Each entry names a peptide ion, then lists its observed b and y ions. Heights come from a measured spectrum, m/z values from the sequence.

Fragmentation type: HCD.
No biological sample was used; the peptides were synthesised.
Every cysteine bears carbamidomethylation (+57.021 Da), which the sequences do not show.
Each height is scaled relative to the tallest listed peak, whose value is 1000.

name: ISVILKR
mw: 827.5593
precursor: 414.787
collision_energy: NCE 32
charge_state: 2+
mz_array: [175.119, 201.123, 265.195, 300.192, 303.214, 314.729, 358.245, 416.298, 529.382, 628.450, 715.482]
intensity_array: [310, 160, 50, 60, 110, 60, 140, 360, 570, 450, 1000]
ann: ["y(1)", "b(2)", "y(4)++", "b(3)", "y(2)", "y(5)++", "y(6)++", "y(3)", "y(4)", "y(5)", "y(6)"]

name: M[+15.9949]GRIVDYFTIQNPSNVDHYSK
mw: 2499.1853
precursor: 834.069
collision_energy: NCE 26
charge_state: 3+
mz_array: [523.749, 550.266, 851.408, 998.476, 1046.490, 1099.524, 1160.533, 1212.608]
intensity_array: [400, 400, 400, 400, 1000, 400, 600, 200]
ann: ["y(9)++", "b(9)++", "b(7)", "b(8)", "y(9)", "b(9)", "y(10)", "b(10)"]

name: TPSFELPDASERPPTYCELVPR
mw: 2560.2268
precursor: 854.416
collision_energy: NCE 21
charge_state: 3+
mz_array: [199.108, 562.251, 675.335, 837.917, 943.957, 1000.499, 1065.020, 1138.554, 1182.070]
intensity_array: [91, 182, 273, 182, 1000, 273, 182, 91, 182]
ann: ["b(2)", "b(5)", "b(6)", "y(14)++", "y(16)++", "y(17)++", "y(18)++", "y(19)++", "y(20)++"]

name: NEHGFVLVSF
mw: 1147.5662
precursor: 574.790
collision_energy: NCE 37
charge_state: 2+
mz_array: [166.086, 253.118, 352.187, 381.152, 438.173, 585.242, 684.310, 797.394, 896.462, 983.495]
intensity_array: [1000, 800, 10, 230, 270, 550, 900, 560, 60, 10]
ann: ["y(1)", "y(2)", "y(3)", "b(3)", "b(4)", "b(5)", "b(6)", "b(7)", "b(8)", "b(9)"]

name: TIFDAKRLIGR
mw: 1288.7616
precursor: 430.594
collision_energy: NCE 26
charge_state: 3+
mz_array: [215.139, 407.275, 464.788, 529.821, 538.322, 594.864]
intensity_array: [60, 60, 60, 30, 1000, 50]
ann: ["b(2)", "y(7)++", "y(8)++", "b(9)++", "y(9)++", "y(10)++"]

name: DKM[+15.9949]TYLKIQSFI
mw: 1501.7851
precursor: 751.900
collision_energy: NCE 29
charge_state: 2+
mz_array: [132.102, 244.129, 279.170, 366.202, 391.165, 492.212, 494.261, 569.302, 612.818, 655.276, 686.352, 694.386, 735.440, 768.360, 848.524, 896.455, 1009.539, 1011.587, 1112.635, 1137.597, 1224.629, 1259.670]
intensity_array: [120, 1000, 540, 260, 180, 260, 320, 310, 480, 280, 830, 360, 510, 610, 510, 210, 450, 310, 550, 400, 200, 580]
ann: ["y(1)", "b(2)", "y(2)", "y(3)", "b(3)", "b(4)", "y(4)", "b(9)++", "b(10)++", "b(5)", "b(11)++", "y(11)++", "y(6)", "b(6)", "y(7)", "b(7)", "b(8)", "y(8)", "y(9)", "b(9)", "b(10)", "y(10)"]

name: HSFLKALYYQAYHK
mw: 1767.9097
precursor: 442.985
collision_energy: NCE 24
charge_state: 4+
mz_array: [147.113, 225.098, 259.640, 284.172, 372.167, 399.237, 447.235, 480.769, 485.251, 486.732, 518.272, 543.274, 544.624, 562.300, 578.793, 613.346, 626.330, 642.840, 646.331, 809.394]
intensity_array: [83, 83, 83, 208, 250, 250, 333, 1000, 333, 167, 1000, 125, 125, 417, 208, 125, 125, 83, 250, 125]
ann: ["y(1)", "b(2)", "y(4)++", "y(2)", "b(3)", "b(7)++", "y(3)", "b(8)++", "b(4)", "y(7)++", "y(4)", "y(8)++", "y(13)+++", "b(9)++", "y(9)++", "b(5)", "b(10)++", "y(10)++", "y(5)", "y(6)"]

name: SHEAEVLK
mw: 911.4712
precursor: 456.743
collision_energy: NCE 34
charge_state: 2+
mz_array: [147.113, 225.098, 260.197, 354.141, 359.265, 413.227, 425.178, 488.308, 554.221, 559.345, 653.289, 688.388, 766.373]
intensity_array: [560, 1000, 330, 330, 110, 390, 180, 30, 640, 160, 360, 390, 30]
ann: ["y(1)", "b(2)", "y(2)", "b(3)", "y(3)", "y(7)++", "b(4)", "y(4)", "b(5)", "y(5)", "b(6)", "y(6)", "b(7)"]

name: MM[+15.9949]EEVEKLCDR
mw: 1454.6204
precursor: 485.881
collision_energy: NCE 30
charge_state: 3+
mz_array: [175.119, 279.083, 282.134, 290.146, 346.181, 408.126, 410.703, 450.177, 460.237, 524.758, 537.168, 563.261, 589.280, 636.237, 662.797, 691.356, 765.279, 820.398, 919.467, 1048.509]
intensity_array: [290, 230, 60, 80, 190, 80, 120, 590, 290, 290, 100, 780, 910, 40, 1000, 390, 10, 400, 190, 70]
ann: ["y(1)", "b(2)", "y(4)++", "y(2)", "y(5)++", "b(3)", "y(6)++", "y(3)", "y(7)++", "y(8)++", "b(4)", "y(4)", "y(9)++", "b(5)", "y(10)++", "y(5)", "b(6)", "y(6)", "y(7)", "y(8)"]

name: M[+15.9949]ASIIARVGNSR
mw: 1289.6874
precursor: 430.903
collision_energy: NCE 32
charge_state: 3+
mz_array: [175.119, 219.080, 262.151, 306.112, 344.696, 380.213, 433.215, 436.757, 493.299, 532.280, 536.815, 572.333]
intensity_array: [180, 130, 30, 20, 30, 390, 100, 720, 380, 130, 1000, 460]
ann: ["y(1)", "b(2)", "y(2)", "b(3)", "y(6)++", "b(7)++", "y(4)", "y(8)++", "y(9)++", "b(5)", "y(10)++", "y(11)++"]

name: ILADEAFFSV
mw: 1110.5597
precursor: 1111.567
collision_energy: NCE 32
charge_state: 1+
mz_array: [205.118, 227.175, 298.213, 352.187, 413.239, 499.255, 542.282, 613.319, 760.388, 907.456]
intensity_array: [293, 829, 415, 195, 634, 73, 756, 1000, 585, 98]
ann: ["y(2)", "b(2)", "b(3)", "y(3)", "b(4)", "y(4)", "b(5)", "b(6)", "b(7)", "b(8)"]

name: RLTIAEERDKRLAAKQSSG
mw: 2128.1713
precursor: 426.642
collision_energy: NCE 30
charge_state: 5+
mz_array: [163.071, 250.103, 270.192, 371.240, 439.585, 459.262, 482.599, 484.324, 523.309, 525.613, 542.791, 549.292, 586.987, 684.404, 684.889, 685.387]
intensity_array: [70, 40, 420, 880, 20, 20, 160, 150, 720, 220, 40, 1000, 180, 20, 20, 10]
ann: ["y(2)", "y(3)", "b(2)", "b(3)", "y(12)+++", "y(9)++", "y(13)+++", "b(4)", "y(10)++", "y(14)+++", "b(9)++", "y(15)+++", "y(16)+++", "b(6)", "b(11)++", "b(18)+++"]

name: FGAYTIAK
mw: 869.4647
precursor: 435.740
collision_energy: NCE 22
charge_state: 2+
mz_array: [147.113, 205.097, 218.150, 276.134, 331.234, 432.282, 595.345, 666.382, 723.404]
intensity_array: [50, 400, 60, 110, 30, 110, 280, 530, 1000]
ann: ["y(1)", "b(2)", "y(2)", "b(3)", "y(3)", "y(4)", "y(5)", "y(6)", "y(7)"]